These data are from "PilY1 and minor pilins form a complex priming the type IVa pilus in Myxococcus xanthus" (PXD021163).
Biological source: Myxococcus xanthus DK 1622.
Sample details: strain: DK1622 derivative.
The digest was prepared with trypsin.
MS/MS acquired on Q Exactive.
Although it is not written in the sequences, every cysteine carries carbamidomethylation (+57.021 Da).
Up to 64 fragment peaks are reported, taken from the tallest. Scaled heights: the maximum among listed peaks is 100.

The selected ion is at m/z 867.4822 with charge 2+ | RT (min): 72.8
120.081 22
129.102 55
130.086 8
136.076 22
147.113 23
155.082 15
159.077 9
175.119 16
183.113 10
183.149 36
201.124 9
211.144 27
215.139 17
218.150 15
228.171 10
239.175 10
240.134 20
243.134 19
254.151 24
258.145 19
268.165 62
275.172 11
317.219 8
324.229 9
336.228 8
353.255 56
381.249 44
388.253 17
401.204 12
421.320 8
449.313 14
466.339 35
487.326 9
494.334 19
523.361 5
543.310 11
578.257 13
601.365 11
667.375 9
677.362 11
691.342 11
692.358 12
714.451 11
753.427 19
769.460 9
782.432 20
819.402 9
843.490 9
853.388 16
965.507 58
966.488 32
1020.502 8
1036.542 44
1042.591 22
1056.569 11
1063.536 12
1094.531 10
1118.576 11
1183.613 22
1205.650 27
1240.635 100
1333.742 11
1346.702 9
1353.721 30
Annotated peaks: {"F immonium": 120.081, "y1-H2O": 129.102, "y1-NH3": 130.086, "y1": 147.113, "internal GP": 155.082, "internal PL-CO": 183.149, "internal PL": 211.144, "y2-NH3": 258.145, "b3": 268.165, "y2": 275.172, "internal PLL": 324.229, "a4": 353.255, "b4": 381.249, "y3": 388.253, "a5": 466.339, "y4": 487.326, "b5": 494.334, "internal PDHEV": 578.257, "y12^2": 677.362, "internal PDHEVL": 691.342, "y6": 753.427, "b8": 769.460, "y14^2": 782.432, "y8": 965.507, "y9": 1036.542, "y10": 1183.613, "y11": 1240.635, "b13": 1346.702, "y12": 1353.721}
ID: LGPLLGFAPDHEVLQK
Confidence in the match: 99%
Modifications: none
Chemical formula: C81H128N20O22
Calculated monoisotopic mass: 1732.9512 Da
Precursor mass error: -0.8 ppm
Bonds covered: 12 of 15
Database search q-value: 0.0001
Source protein: Polyketide synthase (MXAN_4297, Q1D4F1)
Organism: Myxococcus xanthus